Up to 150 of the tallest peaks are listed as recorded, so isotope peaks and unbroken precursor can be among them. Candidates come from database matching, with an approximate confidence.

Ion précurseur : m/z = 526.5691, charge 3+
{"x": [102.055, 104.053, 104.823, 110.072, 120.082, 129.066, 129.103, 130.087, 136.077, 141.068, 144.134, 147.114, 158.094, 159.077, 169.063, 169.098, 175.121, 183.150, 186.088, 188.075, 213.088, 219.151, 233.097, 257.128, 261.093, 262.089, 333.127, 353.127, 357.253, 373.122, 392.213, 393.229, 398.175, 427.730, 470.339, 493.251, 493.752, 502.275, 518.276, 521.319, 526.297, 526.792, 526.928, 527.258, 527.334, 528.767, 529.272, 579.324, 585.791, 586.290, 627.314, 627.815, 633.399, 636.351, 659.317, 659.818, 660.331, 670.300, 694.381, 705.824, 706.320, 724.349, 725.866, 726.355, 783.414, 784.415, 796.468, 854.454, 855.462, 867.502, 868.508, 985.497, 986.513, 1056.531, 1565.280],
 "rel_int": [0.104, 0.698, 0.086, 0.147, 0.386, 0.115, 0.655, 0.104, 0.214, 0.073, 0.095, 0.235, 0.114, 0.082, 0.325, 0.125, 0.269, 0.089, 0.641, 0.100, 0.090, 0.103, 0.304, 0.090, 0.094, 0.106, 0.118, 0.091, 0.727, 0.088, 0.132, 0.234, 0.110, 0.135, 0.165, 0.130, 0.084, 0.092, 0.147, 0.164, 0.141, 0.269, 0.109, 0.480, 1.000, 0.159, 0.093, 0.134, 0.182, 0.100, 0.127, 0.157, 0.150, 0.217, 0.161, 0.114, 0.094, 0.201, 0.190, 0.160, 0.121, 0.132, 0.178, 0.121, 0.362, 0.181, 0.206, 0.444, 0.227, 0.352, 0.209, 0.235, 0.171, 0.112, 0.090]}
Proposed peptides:
1. MEM(ox)NAMAFDKFAR	98%
Chemical formula: C67H104N18O20S3; Theoretical neutral mass: 1576.6836 Da; Error: +1.2 ppm; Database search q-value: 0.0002; Organism: Acididesulfobacillus acetoxydans; Neutral mass: 1576.685 Da; Residues the ladder does not order: M1-E2, F11-A12
Ions assigned:
102.055,imm. E
104.053,imm. M
120.082,imm. F
158.094,y1-NH3
175.121,y1
233.097,a2
261.093,b2
392.213,y6(2+)
393.229,y3
427.730,y7(2+)
493.251,y8(2+)
493.752,y8(2+) iso1
521.319,y4
528.767,y9(2+)
529.272,y9(2+) iso1
585.791,y10(2+)
586.290,y10(2+) iso1
627.314,y11-CH4SO(2+)
627.815,y11-CH4SO(2+) iso1
636.351,y5
659.317,y11(2+)
659.818,y11(2+) iso1
783.414,y6
784.415,y6 iso1
854.454,y7
855.462,y7 iso1
985.497,y8
1056.531,y9
Looks chimeric with: GQAYYIPIK (2+, m/z 526.80): y1 147.114, b2 186.088, b3 257.128, y3 357.253, y4 470.339, y5 633.399, y6 796.468, y7 867.502

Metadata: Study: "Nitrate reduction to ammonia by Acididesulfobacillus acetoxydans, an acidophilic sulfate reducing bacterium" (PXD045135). Sample from Acididesulfobacillus acetoxydans. Conditions of this sample: strain: DSM 29876; material: cells; medium: anoxic basal medium with glycerol and yeast extract; time: mid-exponential phase; treatment: sulfate as electron acceptor (20 mM sulfate). Protease used: trypsin. The instrument in this experiment was Orbitrap Exploris 480; ions were fragmented by HCD.